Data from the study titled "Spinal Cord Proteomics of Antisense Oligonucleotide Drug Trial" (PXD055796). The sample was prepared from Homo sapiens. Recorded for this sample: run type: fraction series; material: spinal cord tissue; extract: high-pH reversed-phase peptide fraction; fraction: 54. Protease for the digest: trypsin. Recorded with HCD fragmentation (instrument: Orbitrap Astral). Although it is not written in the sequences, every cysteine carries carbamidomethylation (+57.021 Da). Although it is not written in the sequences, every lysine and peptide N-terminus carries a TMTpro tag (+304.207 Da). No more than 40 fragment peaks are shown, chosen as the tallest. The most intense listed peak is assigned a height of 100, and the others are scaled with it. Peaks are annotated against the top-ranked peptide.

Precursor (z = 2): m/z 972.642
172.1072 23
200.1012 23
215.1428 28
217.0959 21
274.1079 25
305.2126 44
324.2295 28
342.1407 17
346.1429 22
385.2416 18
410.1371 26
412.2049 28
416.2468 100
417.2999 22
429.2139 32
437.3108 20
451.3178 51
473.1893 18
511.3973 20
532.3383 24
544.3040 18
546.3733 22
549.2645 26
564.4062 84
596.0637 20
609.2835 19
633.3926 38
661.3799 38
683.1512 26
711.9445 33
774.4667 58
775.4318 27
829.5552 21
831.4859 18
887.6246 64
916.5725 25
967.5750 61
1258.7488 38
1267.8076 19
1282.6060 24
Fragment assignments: [(451.3178, "y1"), (564.4062, "y2"), (887.6246, "y5"), (532.3383, "b2"), (661.3799, "b3"), (774.4667, "b4"), (831.4859, "b5"), (1267.8076, "b9"), (633.3926, "a3"), (324.2295, "int LLP"), (437.3108, "int LLPL"), (305.2126, "cleaved tag")]
Match: LNELGLLPLLLK, probability 99%
Intensity explained: 38%; Bonds covered: 8 of 11; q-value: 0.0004; Protein match: Single-strand selective monofunctional uracil DNA glycosylase (SMUG1, Q53HV7); Residues: 259-270; Organism: Homo sapiens; Neutral mass: 1943.269 Da; Residues whose order the peaks leave open: L1-N2, P8-L9